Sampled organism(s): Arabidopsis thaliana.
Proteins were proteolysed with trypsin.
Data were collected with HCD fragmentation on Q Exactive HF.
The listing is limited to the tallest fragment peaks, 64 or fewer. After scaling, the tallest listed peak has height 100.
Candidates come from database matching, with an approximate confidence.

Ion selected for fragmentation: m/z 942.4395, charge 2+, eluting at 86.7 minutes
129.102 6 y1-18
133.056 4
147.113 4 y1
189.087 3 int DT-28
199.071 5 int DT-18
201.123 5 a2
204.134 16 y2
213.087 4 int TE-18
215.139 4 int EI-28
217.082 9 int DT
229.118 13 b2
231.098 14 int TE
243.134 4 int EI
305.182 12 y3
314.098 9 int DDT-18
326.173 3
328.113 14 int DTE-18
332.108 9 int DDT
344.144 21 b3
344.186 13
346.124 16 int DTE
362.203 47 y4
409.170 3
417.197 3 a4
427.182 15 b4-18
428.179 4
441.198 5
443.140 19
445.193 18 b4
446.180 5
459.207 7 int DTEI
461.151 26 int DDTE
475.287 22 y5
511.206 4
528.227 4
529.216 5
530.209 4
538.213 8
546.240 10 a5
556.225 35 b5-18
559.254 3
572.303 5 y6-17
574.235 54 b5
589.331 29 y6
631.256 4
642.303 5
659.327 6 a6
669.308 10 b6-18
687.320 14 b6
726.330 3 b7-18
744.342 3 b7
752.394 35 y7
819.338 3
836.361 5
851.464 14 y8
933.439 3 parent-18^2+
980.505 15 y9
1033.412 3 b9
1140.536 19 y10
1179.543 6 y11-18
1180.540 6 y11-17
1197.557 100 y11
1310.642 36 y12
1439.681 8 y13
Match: LDDTEIGC(+57.02)EVYNLGTGK (high, 99%)
Mods: carbamidomethylation on C8 | Elemental formula: C79H126N20O31S | Mass error: +1.4 ppm | Explained intensity: 88% | Backbone bonds with an ion: 15 of 16 | Stretches of unproven order: L1-D2